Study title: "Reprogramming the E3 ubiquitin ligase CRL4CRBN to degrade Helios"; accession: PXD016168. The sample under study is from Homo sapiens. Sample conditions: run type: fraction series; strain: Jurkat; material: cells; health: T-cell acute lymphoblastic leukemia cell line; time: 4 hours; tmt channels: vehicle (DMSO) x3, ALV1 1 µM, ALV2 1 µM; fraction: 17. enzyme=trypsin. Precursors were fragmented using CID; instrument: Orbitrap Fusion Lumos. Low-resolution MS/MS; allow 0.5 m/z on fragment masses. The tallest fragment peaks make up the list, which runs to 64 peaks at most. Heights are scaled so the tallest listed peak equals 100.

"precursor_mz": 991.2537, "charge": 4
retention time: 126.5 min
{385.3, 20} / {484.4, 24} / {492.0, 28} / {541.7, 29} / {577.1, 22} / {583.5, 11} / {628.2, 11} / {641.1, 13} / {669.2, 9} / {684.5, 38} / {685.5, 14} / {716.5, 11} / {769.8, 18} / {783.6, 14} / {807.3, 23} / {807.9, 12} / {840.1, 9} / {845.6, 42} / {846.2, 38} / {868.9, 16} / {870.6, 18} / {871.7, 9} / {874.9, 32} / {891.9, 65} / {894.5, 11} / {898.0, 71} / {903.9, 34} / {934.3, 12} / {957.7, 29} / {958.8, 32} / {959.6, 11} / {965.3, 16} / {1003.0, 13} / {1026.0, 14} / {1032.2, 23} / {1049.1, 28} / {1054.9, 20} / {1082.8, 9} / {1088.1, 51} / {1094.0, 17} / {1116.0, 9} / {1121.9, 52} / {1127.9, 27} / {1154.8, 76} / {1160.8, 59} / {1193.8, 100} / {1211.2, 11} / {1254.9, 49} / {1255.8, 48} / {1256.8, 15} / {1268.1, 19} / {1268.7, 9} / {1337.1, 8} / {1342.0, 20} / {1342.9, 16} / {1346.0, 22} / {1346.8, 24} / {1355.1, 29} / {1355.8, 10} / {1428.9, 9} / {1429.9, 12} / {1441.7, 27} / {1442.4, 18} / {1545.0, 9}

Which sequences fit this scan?
[TMT6plex]-NTAAEEHVAQGDATLEHSTNLDSSPSLSSVTVVPLR
Posterior probability: 99%

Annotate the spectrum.
- y3, 385.3
- y4, 484.4
- b7 2+, 492.0
- b8 2+, 541.7
- b9 2+, 577.1
- y5, 583.5
- y12 2+, 628.2
- b10 2+, 641.1
- y6, 684.5
- y6 iso1, 685.5
- b5, 716.5
- y7, 783.6
- b6 or b22 3+, 845.6
- y8, 870.6
- y8 iso1, 871.7
- b24 3+, 903.9
- b16 2+, 934.3
- y9, 957.7
- y23-H2O 2+, 1211.2
- y12, 1254.9
- y26 2+ or y13, 1342.0
- b24-H2O 2+, 1346.0
- y14, 1428.9
- y28 2+, 1441.7

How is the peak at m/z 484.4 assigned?
At m/z 484.4 the ion is y4, which denotes the last 4 residues (VPLR), charge 1+.

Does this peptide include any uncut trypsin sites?
No.

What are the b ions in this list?
b5, b7, b8, b9, b10, b16 and b24.

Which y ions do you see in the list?
y3, y4, y5, y6, y7, y8, y9, y12, y14 and y28.